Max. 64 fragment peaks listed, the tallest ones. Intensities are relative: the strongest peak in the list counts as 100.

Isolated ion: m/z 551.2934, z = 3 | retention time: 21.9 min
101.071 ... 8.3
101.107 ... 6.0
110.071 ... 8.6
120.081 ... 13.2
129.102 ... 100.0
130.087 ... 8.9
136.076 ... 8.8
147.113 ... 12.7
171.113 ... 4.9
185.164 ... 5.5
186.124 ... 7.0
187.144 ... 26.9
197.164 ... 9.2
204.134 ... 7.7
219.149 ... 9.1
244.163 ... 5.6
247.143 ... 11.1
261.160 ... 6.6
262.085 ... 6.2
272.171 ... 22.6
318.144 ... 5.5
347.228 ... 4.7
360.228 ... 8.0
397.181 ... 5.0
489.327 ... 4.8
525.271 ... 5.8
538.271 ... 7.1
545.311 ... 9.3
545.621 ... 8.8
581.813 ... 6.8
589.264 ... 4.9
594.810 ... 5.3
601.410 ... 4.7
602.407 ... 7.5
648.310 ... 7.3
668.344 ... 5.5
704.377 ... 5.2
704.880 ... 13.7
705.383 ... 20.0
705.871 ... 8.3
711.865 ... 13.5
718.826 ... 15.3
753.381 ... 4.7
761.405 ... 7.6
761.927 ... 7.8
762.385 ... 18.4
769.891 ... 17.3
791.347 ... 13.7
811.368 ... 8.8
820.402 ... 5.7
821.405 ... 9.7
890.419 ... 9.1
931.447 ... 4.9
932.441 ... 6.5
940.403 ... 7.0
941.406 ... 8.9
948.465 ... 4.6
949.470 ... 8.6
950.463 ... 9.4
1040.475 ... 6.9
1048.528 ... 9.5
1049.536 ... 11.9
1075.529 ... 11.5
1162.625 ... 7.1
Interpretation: KTSFIGKVGHDMFGK
Confidence: firm
Mods: none
Formula: C75H118N20O20S
Theoretical neutral mass: 1650.8552 Da
Error: +1.9 ppm
Matched intensity: 39%
Bonds covered: 9 of 14
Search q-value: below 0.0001
Protein: PfkB domain protein (Amuc_0075, B2ULD1)
Precursor neutral mass: 1650.858 Da
Order not fixed by the main ion series: G6-K7, G9-F13
Annotated peaks: 101.107: a1, 110.071: Imm-H, 120.081: Imm-F, 129.102: y1-H2O, 130.087: y1-NH3, 147.113: y1, 186.124: y2-H2O, 204.134: y2, 538.271: y10(2+), 545.621: prec-NH3(3+), 594.810: y11(2+), 668.344: y12(2+), 711.865: y13(2+), 753.381: b14(2+), 762.385: y14(2+), 791.347: y7, 890.419: y8, 1075.529: y10
Probably co-isolated: KIFVIVQDDKDLSK (3+), giving 347.228: y3, 601.410: b5, 820.402: y7, 948.465: y8

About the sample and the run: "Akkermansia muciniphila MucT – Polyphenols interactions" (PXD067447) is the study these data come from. Material from Akkermansia muciniphila ATCC BAA-835 was analysed. Sample details: strain: MucT (ATCC BAA-835); material: cells; medium: basal medium; treatment: vehicle control; time: 21 h. Proteolysis: trypsin. Data were collected with HCD fragmentation on Orbitrap Exploris 480.